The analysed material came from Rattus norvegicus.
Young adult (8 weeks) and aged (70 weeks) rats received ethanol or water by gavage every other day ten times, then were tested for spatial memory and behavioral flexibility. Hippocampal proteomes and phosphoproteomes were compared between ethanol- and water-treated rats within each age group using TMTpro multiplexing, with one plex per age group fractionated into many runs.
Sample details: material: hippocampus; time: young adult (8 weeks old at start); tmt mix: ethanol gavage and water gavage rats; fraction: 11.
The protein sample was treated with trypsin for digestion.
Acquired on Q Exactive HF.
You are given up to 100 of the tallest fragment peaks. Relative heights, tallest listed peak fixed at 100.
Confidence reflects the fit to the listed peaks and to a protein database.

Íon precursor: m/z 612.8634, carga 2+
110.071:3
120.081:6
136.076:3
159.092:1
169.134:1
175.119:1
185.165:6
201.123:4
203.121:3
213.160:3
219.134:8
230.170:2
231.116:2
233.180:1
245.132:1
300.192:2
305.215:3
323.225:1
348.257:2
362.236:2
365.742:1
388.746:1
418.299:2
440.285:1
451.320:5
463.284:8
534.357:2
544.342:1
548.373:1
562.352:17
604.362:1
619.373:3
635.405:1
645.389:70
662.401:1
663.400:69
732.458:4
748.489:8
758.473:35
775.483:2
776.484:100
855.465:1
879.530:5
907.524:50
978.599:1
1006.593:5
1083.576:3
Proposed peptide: (+304.21)-GTVTLMVLS 99%
Matched intensity: 89%; From protein: Multiple PDZ domain protein (Mpdz, O55164); Protein positions: 2046-2054; Protein's organism: Rattus norvegicus; Neutral mass: 1223.712 Da; Order not shown by the fragments: L8-S9
Explained peaks: 219.134 (y(2)), 362.236 (b(1)), 463.284 (b(2)), 562.352 (b(3)), 663.400 (b(4)), 776.484 (b(5)), 907.524 (b(6)), 1006.593 (b(7)), 201.123 (y(2)-H2O), 300.192 (y(3)-H2O), 544.342 (b(3)-H2O), 645.389 (b(4)-H2O), 758.473 (b(5)-H2O), 534.357 (a(3)), 635.405 (a(4)), 748.489 (a(5)), 879.530 (a(6)), 978.599 (a(7)), 185.165 (internal VL-CO), 203.121 (internal MV-CO), 213.160 (internal VL), 231.116 (internal MV), 245.132 (internal LM), 305.215 (tag ion)